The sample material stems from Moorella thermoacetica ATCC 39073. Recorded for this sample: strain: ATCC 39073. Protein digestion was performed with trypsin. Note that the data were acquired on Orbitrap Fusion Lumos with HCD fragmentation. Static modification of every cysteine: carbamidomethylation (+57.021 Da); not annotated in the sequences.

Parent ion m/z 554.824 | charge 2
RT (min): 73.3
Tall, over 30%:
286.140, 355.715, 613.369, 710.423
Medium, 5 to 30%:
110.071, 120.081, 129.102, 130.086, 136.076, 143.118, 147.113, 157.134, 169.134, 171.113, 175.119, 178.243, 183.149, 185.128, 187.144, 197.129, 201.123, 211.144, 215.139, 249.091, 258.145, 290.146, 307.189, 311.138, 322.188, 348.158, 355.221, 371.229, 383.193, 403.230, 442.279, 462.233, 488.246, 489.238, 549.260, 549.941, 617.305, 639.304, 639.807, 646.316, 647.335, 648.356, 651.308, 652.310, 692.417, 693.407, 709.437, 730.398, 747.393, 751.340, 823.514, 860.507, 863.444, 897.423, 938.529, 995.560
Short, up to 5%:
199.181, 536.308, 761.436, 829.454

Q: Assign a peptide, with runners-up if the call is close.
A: GLVEPLPIDR, very likely / GLVEPPLIDR, long shot

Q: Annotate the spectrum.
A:
175.119 y1 +R
290.146 y2 +D
403.230 y3 +I
613.369 y5 +LP
307.189 y5²⁺
710.423 y6 +P
355.715 y6²⁺
938.529 y8 +VE
171.113 b2 +GL
692.417 y6-H2O
143.118 a2
536.308 internal PLPID